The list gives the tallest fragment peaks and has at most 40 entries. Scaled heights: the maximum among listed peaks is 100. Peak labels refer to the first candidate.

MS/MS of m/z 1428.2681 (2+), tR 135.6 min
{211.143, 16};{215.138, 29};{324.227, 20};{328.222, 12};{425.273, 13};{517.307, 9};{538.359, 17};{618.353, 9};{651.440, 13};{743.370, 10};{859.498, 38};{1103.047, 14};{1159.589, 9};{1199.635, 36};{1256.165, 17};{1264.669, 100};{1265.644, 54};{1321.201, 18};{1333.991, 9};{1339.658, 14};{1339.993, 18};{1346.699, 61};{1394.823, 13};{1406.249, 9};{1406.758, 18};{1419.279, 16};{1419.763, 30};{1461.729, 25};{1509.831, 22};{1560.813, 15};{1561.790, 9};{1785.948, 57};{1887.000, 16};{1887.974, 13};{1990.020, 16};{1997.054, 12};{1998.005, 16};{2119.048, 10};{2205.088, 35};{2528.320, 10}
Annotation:
517.307,y5
618.353,y6 +T
859.498,y8 +QL
1199.635,y11 +PQD
1346.699,y12 +F
1461.729,y13 +D
1560.813,y14 +V
1785.948,y16 +PK
1887.000,y17 +T
1990.020,y18 +C
2205.088,y20 +SQ
1103.047,y20++
1159.589,y21++ +I
2528.320,y23 +PL
1264.669,y23++
1321.201,y24++ +I
215.138,b2 +TI
328.222,b3 +I
425.273,b4 +P
538.359,b5 +L
651.440,b6 +I
1509.831,b14
1997.054,b18
1419.279,parent-H2O++
1419.763,parent-NH3++
211.143,internal IP
324.227,internal IIP
Ranking: {"TIIPLISQCTPKVDFPQDQLTALTGR": "99%"}
Modifications: none | Chemical formula: C127H211N33O39S | Theoretical neutral mass: 2854.5263 Da | Error: -1.6 ppm | Share of listed intensity explained: 76% | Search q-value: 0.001 | From protein: Malate dehydrogenase, mitochondrial (MDH2, P40926) | Precursor neutral mass: 2854.522 Da | Order not fixed by the main ion series: T1-I2, S7-Q8, P11-K12, P16-D18, Q19-L20, A22-R26

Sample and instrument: The study covers Homo sapiens and Mus musculus. Proteins were proteolysed with trypsin. The instrument was Q Exactive.